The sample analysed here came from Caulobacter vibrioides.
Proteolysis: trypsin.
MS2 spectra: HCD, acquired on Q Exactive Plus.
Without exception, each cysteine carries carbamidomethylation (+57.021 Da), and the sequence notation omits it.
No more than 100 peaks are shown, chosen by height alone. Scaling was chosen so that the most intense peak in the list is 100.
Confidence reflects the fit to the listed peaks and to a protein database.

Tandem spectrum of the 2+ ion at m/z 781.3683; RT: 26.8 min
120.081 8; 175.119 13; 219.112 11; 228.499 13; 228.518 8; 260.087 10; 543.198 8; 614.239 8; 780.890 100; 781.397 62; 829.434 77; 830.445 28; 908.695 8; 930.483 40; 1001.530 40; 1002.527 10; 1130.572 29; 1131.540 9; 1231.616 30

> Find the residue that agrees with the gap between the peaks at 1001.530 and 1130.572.
The gap comes to 129.042. The residue that fits is glutamate (E), residue mass 129.043.

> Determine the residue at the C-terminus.
Arginine [R].

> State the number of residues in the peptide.
The peptide has 15 residues.

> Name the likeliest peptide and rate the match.
GSDATEATPSLEEVR (99%)

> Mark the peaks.
y1+ 175.119
b3+ 260.087
b6-H2O+ 543.198
b7-H2O+ 614.239
y7+ 829.434
y8+ 930.483
y9+ 1001.530
y9+ M+1 1002.527
y10+ 1130.572
y11+ 1231.616

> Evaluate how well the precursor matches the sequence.
A theoretical m/z of 781.3706 puts the error at -3.0 ppm.